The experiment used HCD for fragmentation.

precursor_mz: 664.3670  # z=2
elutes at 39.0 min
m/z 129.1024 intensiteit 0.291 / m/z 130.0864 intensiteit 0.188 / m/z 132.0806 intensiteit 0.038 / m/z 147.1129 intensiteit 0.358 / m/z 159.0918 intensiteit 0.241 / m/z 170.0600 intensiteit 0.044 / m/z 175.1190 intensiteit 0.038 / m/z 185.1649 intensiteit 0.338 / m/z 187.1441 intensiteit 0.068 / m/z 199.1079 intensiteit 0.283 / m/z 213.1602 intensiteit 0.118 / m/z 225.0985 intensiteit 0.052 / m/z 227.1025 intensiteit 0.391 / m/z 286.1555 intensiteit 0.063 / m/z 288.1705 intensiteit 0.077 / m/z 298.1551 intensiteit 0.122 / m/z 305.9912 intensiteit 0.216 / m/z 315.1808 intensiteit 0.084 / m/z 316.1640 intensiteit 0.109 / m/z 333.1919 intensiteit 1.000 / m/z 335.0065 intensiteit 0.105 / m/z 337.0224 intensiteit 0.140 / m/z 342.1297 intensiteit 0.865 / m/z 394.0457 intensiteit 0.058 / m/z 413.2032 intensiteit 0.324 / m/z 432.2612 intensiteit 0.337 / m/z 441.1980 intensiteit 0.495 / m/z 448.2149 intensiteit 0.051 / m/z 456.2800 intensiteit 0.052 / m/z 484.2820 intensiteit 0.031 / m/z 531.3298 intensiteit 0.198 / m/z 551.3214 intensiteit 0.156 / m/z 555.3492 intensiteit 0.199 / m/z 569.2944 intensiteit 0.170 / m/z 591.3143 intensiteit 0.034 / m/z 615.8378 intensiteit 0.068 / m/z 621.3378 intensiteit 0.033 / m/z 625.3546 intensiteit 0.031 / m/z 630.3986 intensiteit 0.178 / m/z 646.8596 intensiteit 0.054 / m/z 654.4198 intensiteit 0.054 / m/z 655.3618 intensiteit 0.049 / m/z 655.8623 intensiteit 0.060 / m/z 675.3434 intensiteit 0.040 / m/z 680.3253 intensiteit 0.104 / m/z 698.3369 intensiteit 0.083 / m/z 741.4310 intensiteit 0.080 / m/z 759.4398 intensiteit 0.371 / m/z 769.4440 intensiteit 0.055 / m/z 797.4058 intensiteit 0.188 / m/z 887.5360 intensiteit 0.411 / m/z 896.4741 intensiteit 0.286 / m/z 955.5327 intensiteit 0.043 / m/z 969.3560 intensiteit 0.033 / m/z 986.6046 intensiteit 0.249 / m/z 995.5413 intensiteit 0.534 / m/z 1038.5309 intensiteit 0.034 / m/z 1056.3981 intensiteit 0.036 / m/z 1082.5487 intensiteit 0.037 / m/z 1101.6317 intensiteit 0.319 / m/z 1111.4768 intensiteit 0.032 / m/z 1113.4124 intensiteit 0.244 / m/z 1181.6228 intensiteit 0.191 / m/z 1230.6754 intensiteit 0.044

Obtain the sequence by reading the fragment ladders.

Precursor m/z 664.3670 at 2+ works out to 1326.719 Da neutral mass.

y ions in order from the C-terminus, measured from water plus a proton (19.018):
y1 147.1129: +128.0951 = K
y2 333.1919: +186.0790 = W
y3 432.2612: +99.0693 = V
y4 531.3298: +99.0686 = V
y5 630.3986: +99.0688 = V
y6 759.4398: +129.0412 = E
y7 887.5360: +128.0962 = K
y8 986.6046: +99.0686 = V
y9 1101.6317: +115.0271 = D
y10 1230.6754: +129.0437 = E
From the last y ion to the intact peptide (MH+): 97.05 = P

The b ions, taken from the N-terminus, build up from a proton (1.007):
b2 227.1025: +226.0952 = possibly E + P (order not shown)
b3 342.1297: +115.0272 = D
b4 441.1980: +99.0683 = V
b5 569.2944: +128.0964 = K
b6 698.3369: +129.0425 = E
b7 797.4058: +99.0689 = V
b8 896.4741: +99.0683 = V
b9 995.5413: +99.0672 = V
b10 1181.6228: +186.0815 = W
From: last b ion; to: whole peptide (MH+ - H2O); difference: 128.09 = K

Result: PEDVKEVVVWK, 1326.718 Da (calculated).

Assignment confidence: 0.99
Peak annotations: 147.1129 y1; 333.1919 y2; 432.2612 y3; 531.3298 y4; 630.3986 y5; 759.4398 y6; 887.5360 y7; 986.6046 y8; 1101.6317 y9; 551.3214 y9²⁺; 1230.6754 y10; 615.8378 y10²⁺; 227.1025 b2; 342.1297 b3; 441.1980 b4; 569.2944 b5; 698.3369 b6; 797.4058 b7; 896.4741 b8; 995.5413 b9; 1181.6228 b10; 591.3143 b10²⁺; 129.1024 y1-H2O; 130.0864 y1-NH3; 315.1808 y2-H2O; 316.1640 y2-NH3; 741.4310 y6-H2O; 680.3253 b6-H2O; 199.1079 a2; 413.2032 a4; 655.3618 precursor-H2O²⁺; 286.1555 int. VW; 456.2800 int. VKEV; 159.0918 imm. W; 655.8623 precursor-H2O²⁺ isotope